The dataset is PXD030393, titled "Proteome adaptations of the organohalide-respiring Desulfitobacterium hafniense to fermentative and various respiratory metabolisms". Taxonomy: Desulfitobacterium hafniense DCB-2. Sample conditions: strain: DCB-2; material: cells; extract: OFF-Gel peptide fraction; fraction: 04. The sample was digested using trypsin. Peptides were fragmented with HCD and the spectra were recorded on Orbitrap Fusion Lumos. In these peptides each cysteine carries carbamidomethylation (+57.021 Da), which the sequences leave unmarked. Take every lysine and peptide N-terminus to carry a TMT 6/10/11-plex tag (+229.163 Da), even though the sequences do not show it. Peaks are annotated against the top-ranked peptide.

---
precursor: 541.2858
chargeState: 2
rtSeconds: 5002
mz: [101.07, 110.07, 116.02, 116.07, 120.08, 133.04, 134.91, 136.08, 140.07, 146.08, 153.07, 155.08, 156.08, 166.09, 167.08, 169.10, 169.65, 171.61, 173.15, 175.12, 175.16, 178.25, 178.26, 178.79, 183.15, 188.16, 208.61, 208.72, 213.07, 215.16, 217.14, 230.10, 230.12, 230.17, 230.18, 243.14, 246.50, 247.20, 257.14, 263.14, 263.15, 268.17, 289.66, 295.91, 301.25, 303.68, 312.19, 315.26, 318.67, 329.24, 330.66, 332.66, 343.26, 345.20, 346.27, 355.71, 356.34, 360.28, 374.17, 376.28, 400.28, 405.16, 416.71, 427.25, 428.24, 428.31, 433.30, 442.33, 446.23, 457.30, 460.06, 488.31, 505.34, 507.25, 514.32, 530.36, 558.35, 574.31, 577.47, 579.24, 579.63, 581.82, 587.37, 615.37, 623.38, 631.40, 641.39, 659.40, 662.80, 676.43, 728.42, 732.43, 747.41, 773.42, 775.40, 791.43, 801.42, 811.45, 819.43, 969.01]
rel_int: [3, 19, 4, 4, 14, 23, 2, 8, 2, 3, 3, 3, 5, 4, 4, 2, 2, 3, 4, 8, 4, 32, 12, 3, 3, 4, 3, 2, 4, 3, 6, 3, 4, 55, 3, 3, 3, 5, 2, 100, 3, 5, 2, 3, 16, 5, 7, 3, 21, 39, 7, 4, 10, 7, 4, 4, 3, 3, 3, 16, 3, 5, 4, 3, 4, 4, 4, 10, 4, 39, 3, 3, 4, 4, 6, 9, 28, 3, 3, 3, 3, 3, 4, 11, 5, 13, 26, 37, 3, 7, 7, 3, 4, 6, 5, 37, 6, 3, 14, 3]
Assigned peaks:
m/z 166.09: y_1+
m/z 263.14: y_2+
m/z 329.24: b_1+
m/z 457.30: b_2+
m/z 558.35: b_3+
m/z 659.40: b_4+
m/z 819.43: b_5+
m/z 405.16: y_3-H2O+
m/z 641.39: b_4-H2O+
m/z 801.42: b_5-H2O+
m/z 301.25: a_1+
m/z 530.36: a_3+
m/z 631.40: a_4+
m/z 791.43: a_5+
m/z 101.07: imm(Q)
m/z 120.08: imm(F)
m/z 133.04: imm(C(cam))
m/z 230.17: tag ion
Top hit: VQTTCPF - 0.98
Formula: C45[13C]4H77N10[15N]O14S
Explained intensity: 53%
Backbone bonds with an ion: 6 of 6
Species: Desulfitobacterium hafniense
Specificity: one end was not made by the enzyme
Order not shown by the fragments: none